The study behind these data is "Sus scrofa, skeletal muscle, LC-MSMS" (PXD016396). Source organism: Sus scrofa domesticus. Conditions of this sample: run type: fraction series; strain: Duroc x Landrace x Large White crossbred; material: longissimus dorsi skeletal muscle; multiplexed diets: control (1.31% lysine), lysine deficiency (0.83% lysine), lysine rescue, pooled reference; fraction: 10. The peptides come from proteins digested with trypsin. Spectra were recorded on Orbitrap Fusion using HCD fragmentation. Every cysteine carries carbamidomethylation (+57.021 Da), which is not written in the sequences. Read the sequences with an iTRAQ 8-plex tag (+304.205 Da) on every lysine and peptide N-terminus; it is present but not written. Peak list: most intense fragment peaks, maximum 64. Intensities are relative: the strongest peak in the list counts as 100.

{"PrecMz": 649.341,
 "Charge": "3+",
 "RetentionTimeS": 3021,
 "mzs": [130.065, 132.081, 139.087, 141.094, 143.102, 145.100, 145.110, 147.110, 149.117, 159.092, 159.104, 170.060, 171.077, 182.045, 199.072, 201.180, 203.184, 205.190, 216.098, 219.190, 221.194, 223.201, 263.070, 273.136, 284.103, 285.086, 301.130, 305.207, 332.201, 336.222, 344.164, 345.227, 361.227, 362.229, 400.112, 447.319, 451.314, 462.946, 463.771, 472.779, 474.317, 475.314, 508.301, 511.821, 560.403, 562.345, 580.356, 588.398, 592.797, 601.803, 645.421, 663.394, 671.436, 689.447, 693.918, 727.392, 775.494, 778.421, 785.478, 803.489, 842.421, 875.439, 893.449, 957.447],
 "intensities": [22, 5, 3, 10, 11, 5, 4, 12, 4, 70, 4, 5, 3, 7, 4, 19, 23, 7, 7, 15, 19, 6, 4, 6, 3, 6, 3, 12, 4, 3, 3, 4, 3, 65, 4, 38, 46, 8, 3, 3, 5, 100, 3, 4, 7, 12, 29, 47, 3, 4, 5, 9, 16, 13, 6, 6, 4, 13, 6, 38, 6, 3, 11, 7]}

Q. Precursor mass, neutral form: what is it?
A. (m/z − 1.00728) × 3 = 1945.001 Da.

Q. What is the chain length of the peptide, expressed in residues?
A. Its length is 11 residues.

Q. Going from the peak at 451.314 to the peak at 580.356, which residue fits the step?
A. Delta = 129.042; match: glutamate (E) (residue mass 129.043).

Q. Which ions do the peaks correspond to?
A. 451.314 -> y(1), 580.356 -> y(2), 727.392 -> y(3), 842.421 -> y(4), 957.447 -> y(5), 362.229 -> b(1), 475.314 -> b(2), 588.398 -> b(3), 689.447 -> b(4), 803.489 -> b(5), 562.345 -> y(2)-H2O, 663.394 -> y(3)-CH4SO, 778.421 -> y(4)-CH4SO, 893.449 -> y(5)-CH4SO, 671.436 -> b(4)-H2O, 785.478 -> b(5)-H2O, 447.319 -> a(2), 560.403 -> a(3), 775.494 -> a(5), 216.098 -> int(TN), 263.070 -> int(DM(+15.99)), 301.130 -> int(NW), 159.092 -> W immonium

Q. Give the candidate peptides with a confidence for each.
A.
* GIITNWDDM(+15.99)EK (0.99)

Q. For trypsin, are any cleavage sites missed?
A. No site was missed.

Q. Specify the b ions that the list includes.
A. b1, b2, b3, b4 and b5.

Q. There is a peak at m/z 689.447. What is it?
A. At m/z 689.447 the ion is b(4), which denotes the first 4 residues (GIIT), charge 1+.

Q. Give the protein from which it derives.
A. Actin, alpha skeletal muscle (ACTA1, P68137), residues 76 to 86; the same sequence is also encoded elsewhere (other genes: 18).